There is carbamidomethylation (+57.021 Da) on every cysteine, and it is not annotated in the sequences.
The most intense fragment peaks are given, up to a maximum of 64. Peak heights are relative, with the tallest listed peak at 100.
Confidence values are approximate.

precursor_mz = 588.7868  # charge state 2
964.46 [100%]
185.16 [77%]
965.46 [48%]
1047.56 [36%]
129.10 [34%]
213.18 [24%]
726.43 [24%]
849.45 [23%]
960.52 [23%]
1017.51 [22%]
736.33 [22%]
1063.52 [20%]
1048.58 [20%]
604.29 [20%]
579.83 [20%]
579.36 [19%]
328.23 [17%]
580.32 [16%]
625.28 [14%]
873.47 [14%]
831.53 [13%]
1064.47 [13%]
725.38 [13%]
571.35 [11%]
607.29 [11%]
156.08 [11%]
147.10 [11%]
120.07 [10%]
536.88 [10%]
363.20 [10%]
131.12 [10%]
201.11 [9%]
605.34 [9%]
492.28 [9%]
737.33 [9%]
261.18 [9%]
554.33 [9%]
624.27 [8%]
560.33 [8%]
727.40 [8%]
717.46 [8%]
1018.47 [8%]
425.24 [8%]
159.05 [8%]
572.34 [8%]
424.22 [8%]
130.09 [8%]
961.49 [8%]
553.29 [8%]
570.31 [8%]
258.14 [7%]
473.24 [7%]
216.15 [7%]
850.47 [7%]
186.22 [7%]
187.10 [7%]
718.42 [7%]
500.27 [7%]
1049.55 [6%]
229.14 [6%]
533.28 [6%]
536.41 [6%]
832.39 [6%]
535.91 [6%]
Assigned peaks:
m/z 964.46: y8
m/z 185.16: a2
m/z 965.46: y8 isotope
m/z 129.10: y1-H2O
m/z 213.18: b2
m/z 849.45: y7
m/z 736.33: y6
m/z 1063.52: y9
m/z 579.83: precursor-H2O^2
m/z 328.23: b3
m/z 873.47: a8
m/z 1064.47: y9 isotope
m/z 607.29: y5
m/z 147.10: y1
m/z 363.20: y3
m/z 492.28: y4
m/z 737.33: y6 isotope
m/z 425.24: y7^2
m/z 553.29: b5-NH3
m/z 570.31: b5
m/z 258.14: y2-H2O
m/z 850.47: y7 isotope
Candidates, best first:
1. IVDIEDESEK 99%
Mods: none | Theoretical neutral mass: 1175.5558 Da | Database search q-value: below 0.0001 | Protein: Uncharacterized protein (Nmar_0751, A9A4F8) | Taxon: Nitrosopumilus maritimus

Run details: Sample: Nitrosopumilus maritimus SCM1. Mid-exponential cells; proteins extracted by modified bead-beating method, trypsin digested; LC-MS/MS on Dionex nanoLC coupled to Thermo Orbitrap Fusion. Conditions of this sample: strain: SCM1; material: whole cells; medium: trace metal clean medium with 1 mM ammonia. The proteins had been digested by trypsin. Instrument used: Orbitrap Fusion. Fragment m/z values are accurate only to about 0.5.